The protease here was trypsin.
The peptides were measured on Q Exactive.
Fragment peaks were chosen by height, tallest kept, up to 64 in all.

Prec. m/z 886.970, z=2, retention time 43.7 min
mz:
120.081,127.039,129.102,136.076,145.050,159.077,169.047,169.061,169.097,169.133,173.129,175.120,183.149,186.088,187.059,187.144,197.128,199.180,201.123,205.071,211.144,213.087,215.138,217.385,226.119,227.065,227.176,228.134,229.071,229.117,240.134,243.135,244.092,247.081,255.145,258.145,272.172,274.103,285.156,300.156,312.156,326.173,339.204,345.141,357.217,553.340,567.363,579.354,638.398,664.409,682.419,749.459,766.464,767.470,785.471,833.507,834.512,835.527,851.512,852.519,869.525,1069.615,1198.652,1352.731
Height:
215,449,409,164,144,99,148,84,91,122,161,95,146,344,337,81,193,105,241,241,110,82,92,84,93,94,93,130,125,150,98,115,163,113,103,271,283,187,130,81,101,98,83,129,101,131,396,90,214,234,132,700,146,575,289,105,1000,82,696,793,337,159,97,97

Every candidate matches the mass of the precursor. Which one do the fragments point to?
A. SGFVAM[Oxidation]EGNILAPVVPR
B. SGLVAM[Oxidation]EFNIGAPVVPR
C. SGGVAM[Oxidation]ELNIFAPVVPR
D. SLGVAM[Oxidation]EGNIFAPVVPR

Result: D, SLGVAM[Oxidation]EGNIFAPVVPR. Matched b and y ions per candidate: 4 for A, 8 for B, 5 for C and 10 for D.

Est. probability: 99%
Matched peaks: imm F at 120.08 | a2 at 173.13 | y1 at 175.12 | b2 at 201.12 | int. GVA at 228.13 | b3-H2O at 240.13 | y2-NH3 at 255.15 | b3 at 258.15 | y2 at 272.17 | int. GNI at 285.16 | b4-H2O at 339.20 | b4 at 357.22 | y5 at 567.36 | y6 at 638.40 | y7 at 785.47 | y10 at 1069.62 | y11 at 1198.65 | y13-CH4SO at 1352.73